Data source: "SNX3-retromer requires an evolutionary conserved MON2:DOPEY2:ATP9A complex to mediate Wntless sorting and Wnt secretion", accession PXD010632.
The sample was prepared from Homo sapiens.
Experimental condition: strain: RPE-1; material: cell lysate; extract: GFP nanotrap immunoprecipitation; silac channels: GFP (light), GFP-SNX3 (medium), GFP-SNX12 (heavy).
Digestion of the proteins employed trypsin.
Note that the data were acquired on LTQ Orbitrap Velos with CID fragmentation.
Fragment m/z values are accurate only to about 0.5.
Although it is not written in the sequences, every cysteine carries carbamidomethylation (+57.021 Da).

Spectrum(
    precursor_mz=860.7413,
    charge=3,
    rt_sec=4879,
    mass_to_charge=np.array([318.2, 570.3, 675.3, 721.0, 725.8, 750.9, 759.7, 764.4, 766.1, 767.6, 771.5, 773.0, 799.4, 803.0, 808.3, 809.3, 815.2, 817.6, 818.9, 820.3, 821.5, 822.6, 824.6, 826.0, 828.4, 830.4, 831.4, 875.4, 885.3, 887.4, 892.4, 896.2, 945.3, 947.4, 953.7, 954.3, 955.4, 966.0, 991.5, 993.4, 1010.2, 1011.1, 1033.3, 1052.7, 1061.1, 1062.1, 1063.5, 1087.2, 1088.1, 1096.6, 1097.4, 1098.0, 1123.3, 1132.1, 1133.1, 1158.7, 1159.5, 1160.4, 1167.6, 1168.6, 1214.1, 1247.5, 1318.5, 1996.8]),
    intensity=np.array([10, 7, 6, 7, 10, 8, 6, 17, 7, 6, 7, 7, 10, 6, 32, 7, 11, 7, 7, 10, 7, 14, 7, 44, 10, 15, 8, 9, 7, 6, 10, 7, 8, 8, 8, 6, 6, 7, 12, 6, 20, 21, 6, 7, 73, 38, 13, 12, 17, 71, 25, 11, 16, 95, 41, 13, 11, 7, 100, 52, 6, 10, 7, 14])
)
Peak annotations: y7+ (764.4) | y8+ (892.4) | y9+ (991.5) | y12+ (1247.5) | y13+ (1318.5) | y17++ (896.2) | y18++ (953.7) | y19++ (1010.2) | y20++ (1061.1) | y21++ (1096.6) | y22++ (1132.1) | y23++ (1167.6) | y21-H2O++ (1087.2) | y22-NH3++ or y22-H2O++ (1123.3) | y23-NH3++ or y23-H2O++ (1158.7)
Best match: M[Oxidation]VAAATNNLCEAANAAVQGHASQEK[Label:13C(6)15N(2)]
How sure: confident
Mods: oxidation on M1 and a heavy SILAC label on K25; Elemental formula: C97[13C]6H170N32[15N]2O39S2; Mass error: +2.8 ppm; Bond coverage: 12 of 24; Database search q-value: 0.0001; Order not shown by the fragments: M1-V2, L9-A12, N14-A16, G19-K25